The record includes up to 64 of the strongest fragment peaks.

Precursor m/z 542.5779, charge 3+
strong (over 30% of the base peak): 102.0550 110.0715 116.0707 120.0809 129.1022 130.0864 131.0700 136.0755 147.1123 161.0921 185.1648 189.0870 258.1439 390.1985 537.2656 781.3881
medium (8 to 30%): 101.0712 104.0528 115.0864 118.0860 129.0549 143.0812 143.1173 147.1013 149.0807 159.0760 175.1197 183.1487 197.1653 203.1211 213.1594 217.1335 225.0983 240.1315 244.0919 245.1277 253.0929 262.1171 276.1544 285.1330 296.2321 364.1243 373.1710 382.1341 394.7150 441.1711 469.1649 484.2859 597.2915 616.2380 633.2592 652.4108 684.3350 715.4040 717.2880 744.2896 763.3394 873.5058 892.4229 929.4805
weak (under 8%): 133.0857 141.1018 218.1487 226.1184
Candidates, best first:
1. TSEDHFQPFFNEK, probability 99%
Chemical formula: C74H100N18O24
Theoretical neutral mass: 1624.7158 Da
Precursor error: -2.4 ppm
Intensity explained: 62%
Bonds covered: 9 of 12
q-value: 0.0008
Species: Bos taurus
Neutral mass: 1624.712 Da
Residues whose order the peaks leave open: T1-S2, E3-D4, H5-F6
Annotated peaks:
| m/z | ion |
|---|---|
| 120.0809 | F immonium |
| 129.1022 | y1-18 |
| 110.0715 | H immonium |
| 781.3881 | y6 |
| 147.1123 | y1 |
| 161.0921 | a2 |
| 130.0864 | y1-17 |
| 537.2656 | y4 |
| 390.1985 | y3 |
| 102.0550 | E immonium |
| 189.0870 | b2 |
| 258.1439 | y2-18 |
| 382.1341 | internal EDH |
| 892.4229 | y7-17 |
| 684.3350 | y5 |
| 364.1243 | internal EDH-18 |
| 101.0712 | Q immonium |
| 245.1277 | internal PF |
| 217.1335 | internal PF-28 |
| 469.1649 | internal SEDH |
| 373.1710 | y3-17 |
| 276.1544 | y2 |
| 253.0929 | internal DH |
| 225.0983 | internal DH-28 |
| 262.1171 | internal FN |
| 717.2880 | b6 |
| 244.0919 | internal NE |
| 597.2915 | y9^2+ |
| 285.1330 | internal HF |
| 226.1184 | internal QP |

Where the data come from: The specimen is from Homo sapiens. Sample conditions: clinical group: acute myeloid leukemia; treatment: FOXC1 antibody pull-down; extract: RIME immunoprecipitate. Digest: trypsin. The instrument was Q Exactive, and the fragmentation method was HCD.